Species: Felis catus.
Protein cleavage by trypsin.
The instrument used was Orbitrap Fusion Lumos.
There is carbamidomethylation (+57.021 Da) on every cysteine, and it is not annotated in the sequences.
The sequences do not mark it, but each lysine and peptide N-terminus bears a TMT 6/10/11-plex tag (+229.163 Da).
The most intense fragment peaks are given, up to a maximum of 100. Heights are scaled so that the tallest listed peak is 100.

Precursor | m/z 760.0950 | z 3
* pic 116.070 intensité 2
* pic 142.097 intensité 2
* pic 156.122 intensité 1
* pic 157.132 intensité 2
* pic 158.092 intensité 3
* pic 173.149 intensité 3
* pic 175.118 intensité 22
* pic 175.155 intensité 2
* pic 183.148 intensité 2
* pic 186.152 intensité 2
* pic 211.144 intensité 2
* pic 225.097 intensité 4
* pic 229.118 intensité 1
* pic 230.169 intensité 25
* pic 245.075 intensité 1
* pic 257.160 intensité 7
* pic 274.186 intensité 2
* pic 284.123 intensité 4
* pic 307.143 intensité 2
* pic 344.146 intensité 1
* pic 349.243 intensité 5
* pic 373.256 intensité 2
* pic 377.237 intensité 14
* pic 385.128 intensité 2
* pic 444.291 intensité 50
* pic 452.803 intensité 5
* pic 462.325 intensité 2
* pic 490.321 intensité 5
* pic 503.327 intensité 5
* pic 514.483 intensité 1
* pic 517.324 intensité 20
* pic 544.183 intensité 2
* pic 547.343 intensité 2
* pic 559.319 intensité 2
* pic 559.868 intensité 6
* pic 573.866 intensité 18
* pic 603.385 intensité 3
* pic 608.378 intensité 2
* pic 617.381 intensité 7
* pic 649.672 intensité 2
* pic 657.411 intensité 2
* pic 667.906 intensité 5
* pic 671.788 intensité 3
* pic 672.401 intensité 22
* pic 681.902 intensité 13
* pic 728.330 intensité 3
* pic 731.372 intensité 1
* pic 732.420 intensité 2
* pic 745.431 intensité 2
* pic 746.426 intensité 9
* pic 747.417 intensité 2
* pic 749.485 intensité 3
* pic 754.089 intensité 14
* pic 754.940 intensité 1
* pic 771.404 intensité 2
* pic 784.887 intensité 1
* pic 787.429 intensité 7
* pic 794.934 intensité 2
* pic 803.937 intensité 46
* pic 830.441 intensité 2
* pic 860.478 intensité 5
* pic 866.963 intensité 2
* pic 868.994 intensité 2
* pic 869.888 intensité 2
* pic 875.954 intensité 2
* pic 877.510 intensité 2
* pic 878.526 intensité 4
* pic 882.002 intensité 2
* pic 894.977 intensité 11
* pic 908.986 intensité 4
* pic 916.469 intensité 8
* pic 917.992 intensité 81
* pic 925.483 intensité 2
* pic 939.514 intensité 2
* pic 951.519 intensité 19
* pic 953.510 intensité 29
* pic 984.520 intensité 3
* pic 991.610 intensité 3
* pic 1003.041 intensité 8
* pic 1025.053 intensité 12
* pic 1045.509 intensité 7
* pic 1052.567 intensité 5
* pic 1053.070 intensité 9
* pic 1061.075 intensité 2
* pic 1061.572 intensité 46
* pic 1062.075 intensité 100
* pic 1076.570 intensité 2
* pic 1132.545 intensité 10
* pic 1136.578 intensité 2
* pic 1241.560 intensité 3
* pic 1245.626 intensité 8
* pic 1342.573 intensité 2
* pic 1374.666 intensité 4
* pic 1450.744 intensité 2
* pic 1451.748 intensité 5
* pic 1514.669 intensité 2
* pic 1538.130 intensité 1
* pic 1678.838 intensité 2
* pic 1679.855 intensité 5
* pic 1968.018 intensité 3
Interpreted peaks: 175.118 is y1 +R, 274.186 is y2 +V, 373.256 is y3 +V, 444.291 is y4 +A, 559.319 is y5 +D, 672.401 is y6 +L, 787.429 is y7 +D, 916.469 is y8 +E, 1045.509 is y9 +E, 1132.545 is y10 +S, 1245.626 is y11 +L, 1374.666 is y12 +E, 894.977 is y14++ +GK, 951.519 is y15++ +L, 377.237 is b1 +F, 490.321 is b2 +L, 547.343 is b3 +G, 452.803 is b4++ +K, 517.324 is b5++ +E, 573.866 is b6++ +L, 617.381 is b7++ +S, 681.902 is b8++ +E, 746.426 is b9++ +E, 803.937 is b10++ +D, 860.478 is b11++ +L, 917.992 is b12++ +D, 953.510 is b13++ +A, 1003.041 is b14++ +V, 158.092 is y1-NH3, 257.160 is y2-NH3, 608.378 is b7-H2O++, 794.934 is b10-H2O++, 908.986 is b12-H2O++, 349.243 is a1, 462.325 is a2, 754.089 is parent-H2O+++, 229.118 is internal DL, 245.075 is internal ED, 344.146 is internal DLD, 657.411 is internal LGKE, 230.169 is whole tag
Ranked matches:
* FLGKELSEEDLDAVVR - almost certain, 99%
Formula: C96[13C]8H170N22[15N]2O32
Calculated monoisotopic mass: 2277.2622 Da
Precursor error: +0.4 ppm
Share of listed intensity explained: 62%
Backbone bonds with an ion: 15 of 15
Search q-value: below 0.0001
Species: Felis catus